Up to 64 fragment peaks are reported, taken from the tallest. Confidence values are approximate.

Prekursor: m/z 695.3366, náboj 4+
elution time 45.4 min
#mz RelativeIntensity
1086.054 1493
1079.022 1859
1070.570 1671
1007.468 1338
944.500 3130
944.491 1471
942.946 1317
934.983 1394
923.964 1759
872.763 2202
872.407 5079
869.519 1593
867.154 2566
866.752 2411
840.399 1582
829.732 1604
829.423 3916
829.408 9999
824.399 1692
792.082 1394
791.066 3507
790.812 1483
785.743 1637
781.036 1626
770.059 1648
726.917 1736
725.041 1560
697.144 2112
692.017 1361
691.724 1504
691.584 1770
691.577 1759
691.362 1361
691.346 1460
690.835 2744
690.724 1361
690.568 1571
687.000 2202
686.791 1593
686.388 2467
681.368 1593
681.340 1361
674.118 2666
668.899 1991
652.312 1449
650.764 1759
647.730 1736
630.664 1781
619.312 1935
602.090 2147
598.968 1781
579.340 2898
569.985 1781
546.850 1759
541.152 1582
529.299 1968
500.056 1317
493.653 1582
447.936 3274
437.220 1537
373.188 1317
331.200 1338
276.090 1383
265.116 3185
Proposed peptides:
* YEDSNVWHDLSDFLIFNKSHPSK	good
Molecular formula: C127H180N32O39
Monoisotopic mass: 2777.3085 Da
Share of listed intensity explained: 22%
Cleavages seen: 6 of 22
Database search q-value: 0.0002
Measured neutral mass: 2777.317 Da
Annotation:
331.200: y3 +PSK
944.491: y8
529.299: y9(2+) +I
791.066: y20(3+)
829.408: y21(3+) +D
872.407: y22(3+) +E
265.116: a2
690.835: prec-H2O(4+)

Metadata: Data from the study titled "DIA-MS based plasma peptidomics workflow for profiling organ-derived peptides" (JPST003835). The sample was obtained from Mus musculus. Sample preparation did not include digestion with a protease. Which instrument? timsTOF HT.